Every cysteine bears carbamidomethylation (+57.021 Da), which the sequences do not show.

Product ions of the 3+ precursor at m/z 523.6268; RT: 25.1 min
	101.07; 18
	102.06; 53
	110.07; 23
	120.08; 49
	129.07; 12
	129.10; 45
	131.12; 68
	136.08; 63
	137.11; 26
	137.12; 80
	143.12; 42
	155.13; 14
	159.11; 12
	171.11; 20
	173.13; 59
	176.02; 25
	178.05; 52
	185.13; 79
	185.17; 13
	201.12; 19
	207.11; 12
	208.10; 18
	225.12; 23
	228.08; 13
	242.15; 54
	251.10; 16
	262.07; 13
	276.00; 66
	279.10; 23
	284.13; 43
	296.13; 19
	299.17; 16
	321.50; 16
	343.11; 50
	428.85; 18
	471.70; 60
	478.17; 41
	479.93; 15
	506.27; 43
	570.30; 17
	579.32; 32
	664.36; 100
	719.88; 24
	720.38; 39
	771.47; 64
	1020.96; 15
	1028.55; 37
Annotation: y1 (185.13), y6 (771.47), y8 (1028.55), y9(2+) (579.32), y11(2+) (664.36), b2 (242.15), b3 (299.17), y8-NH3(2+) (506.27), y9-H2O(2+) (570.30), y12-NH3(2+) (719.88), b2-NH3 (225.12), imm Q (101.07), imm E (102.06), y12-NH3(2+) M+1 (720.38)
Sequence: LQGLEQEAENK(+8.01)K(+8.01)R(+10.01) (confidence 0.99)
Modifications: a heavy SILAC label on K11, a heavy SILAC label on K12 and a heavy SILAC label on R13 | Formula: C46[13C]18H111N13[15N]8O23 | Calculated mass: 1567.8528 Da

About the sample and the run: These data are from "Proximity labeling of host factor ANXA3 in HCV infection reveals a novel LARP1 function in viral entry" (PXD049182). Experimental condition: organism: Homo sapiens; hepatitis C virus; strain: Huh7.5; material: cell lysate streptavidin pull-down; extract: biotinylated proteins, streptavidin enrichment, in-gel trypsin digest. The digest was prepared with trypsin. MS/MS on Q Exactive, fragmentation by HCD.